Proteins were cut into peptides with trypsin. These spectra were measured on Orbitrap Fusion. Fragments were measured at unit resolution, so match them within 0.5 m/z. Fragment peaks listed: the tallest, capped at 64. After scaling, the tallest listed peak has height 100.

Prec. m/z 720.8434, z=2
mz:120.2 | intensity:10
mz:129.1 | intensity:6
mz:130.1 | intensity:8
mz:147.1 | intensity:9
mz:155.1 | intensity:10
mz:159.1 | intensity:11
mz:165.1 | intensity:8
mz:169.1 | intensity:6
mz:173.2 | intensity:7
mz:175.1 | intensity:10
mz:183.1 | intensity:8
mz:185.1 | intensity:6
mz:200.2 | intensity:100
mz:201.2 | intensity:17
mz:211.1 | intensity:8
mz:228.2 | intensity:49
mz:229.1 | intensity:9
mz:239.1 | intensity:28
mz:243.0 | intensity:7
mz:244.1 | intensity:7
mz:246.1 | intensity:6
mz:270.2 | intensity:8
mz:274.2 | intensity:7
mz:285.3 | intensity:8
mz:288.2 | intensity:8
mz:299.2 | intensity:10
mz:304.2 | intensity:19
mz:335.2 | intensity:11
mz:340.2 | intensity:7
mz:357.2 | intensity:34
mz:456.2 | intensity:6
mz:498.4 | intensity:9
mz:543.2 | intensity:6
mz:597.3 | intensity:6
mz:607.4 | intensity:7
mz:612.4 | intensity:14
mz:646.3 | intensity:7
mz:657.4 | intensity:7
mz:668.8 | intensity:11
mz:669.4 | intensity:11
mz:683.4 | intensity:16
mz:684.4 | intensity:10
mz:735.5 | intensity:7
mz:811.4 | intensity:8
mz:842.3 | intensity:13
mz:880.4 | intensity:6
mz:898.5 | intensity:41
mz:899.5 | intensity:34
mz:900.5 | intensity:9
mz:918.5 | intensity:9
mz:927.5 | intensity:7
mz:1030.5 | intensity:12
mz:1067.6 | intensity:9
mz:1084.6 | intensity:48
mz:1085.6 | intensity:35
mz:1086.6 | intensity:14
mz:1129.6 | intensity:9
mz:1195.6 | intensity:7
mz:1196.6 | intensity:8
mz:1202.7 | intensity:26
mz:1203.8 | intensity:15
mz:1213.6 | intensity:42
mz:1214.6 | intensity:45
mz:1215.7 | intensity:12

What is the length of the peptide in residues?
Peptide length = 12 residues.

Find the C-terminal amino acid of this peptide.
K = lysine.

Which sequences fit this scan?
- NIEWSQANYSTK (confidence 0.99)

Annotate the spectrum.
y1 at 147.1; y3 at 335.2; y4 at 498.4; y6 at 683.4; y7 at 811.4; y8 at 898.5; y9 at 1084.6; y10 at 1213.6; y10^2+ at 607.4; b2 at 228.2; b3 at 357.2; b4 at 543.2; y1-18 at 129.1; y1-17 at 130.1; y8-18 at 880.4; y9-17 at 1067.6; y10-18 at 1195.6; y10-17 at 1196.6; b2-17 at 211.1; b3-17 at 340.2; a2 at 200.2; y5 or b5-18 at 612.4; imm. W at 159.1; y9 isotope at 1085.6

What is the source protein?
Uncharacterized protein (Nmar_1462, A9A3U6), residues 262 to 273.

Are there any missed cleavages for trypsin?
Zero missed sites.

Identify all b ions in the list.
b2, b3 and b4.